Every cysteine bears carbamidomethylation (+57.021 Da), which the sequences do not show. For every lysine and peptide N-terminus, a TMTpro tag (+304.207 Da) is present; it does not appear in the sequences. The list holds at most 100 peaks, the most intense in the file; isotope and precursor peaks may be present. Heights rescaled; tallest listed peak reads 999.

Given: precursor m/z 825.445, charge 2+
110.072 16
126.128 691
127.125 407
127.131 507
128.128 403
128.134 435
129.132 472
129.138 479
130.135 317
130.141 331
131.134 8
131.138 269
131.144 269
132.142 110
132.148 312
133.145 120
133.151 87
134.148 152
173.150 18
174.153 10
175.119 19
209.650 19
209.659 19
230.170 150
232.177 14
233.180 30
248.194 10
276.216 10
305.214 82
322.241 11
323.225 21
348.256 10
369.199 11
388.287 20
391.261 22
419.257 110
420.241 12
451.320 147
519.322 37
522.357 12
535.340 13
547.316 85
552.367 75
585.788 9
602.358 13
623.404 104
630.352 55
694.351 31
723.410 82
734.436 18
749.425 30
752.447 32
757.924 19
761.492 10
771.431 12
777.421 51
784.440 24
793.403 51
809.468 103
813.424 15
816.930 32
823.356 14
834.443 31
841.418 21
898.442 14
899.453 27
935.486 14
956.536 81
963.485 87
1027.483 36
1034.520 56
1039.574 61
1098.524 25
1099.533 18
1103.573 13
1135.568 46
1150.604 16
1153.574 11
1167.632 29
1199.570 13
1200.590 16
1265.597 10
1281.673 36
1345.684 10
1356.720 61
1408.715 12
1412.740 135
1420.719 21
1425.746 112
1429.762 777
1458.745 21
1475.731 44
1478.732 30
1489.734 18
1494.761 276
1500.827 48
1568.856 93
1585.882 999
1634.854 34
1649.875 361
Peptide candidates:
1. NQM[Oxidation]FGEATK, probability 99%
Mods: oxidation on M3
Formula: C59[13C]14H118N14[15N]4O22S
Matched intensity: 68%
Bonds covered: 8 of 8
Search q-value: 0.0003
Organism: Python bivittatus
Residues the ladder does not order: none
Fragment assignments:
- y1, 451.320
- y2, 552.367
- y3, 623.404
- y4, 752.447
- y5, 809.468
- y6, 956.536
- y7, 1103.573
- b1, 419.257
- b2, 547.316
- b3, 694.351
- b4, 841.418
- b5, 898.442
- b6, 1027.483
- b7, 1098.524
- b8, 1199.570
- y2-17, 535.340
- y4-18, 734.436
- y7-64, 1039.574
- y8-64, 1167.632
- b3-64, 630.352
- b4-64, 777.421
- b5-64, 834.443
- b6-64, 963.485
- b7-64, 1034.520
- b8-64, 1135.568
- a1, 391.261
- a2, 519.322
- a4, 813.424
- precursor-17^2, 816.930
- precursor, 1649.875
- cleaved tag, 305.214
- reporter, 126.128
- reporter, 127.125
- reporter, 127.131
- reporter, 128.128
- reporter, 128.134
- reporter, 129.132
- reporter, 129.138
- reporter, 130.135
- reporter, 130.141
- reporter, 131.134
- reporter, 131.138
- reporter, 131.144
- reporter, 132.142
- reporter, 132.148
- reporter, 133.145
- reporter, 133.151
- reporter, 134.148
- b7 M+1, 1099.533

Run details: The analysed material came from Python bivittatus. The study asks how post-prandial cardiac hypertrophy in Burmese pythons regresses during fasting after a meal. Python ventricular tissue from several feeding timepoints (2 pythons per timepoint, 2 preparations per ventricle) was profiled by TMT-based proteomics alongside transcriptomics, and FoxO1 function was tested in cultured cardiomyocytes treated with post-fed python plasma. Experimental condition: material: heart ventricle tissue; mixed: pooled feeding timepoints (TMT multiplex). The peptides come from proteins digested with trypsin. Mass spectrometer: Q Exactive HF-X. The peak lists were processed by MaxQuant, which moves fragments of known charge to their 1+ m/z.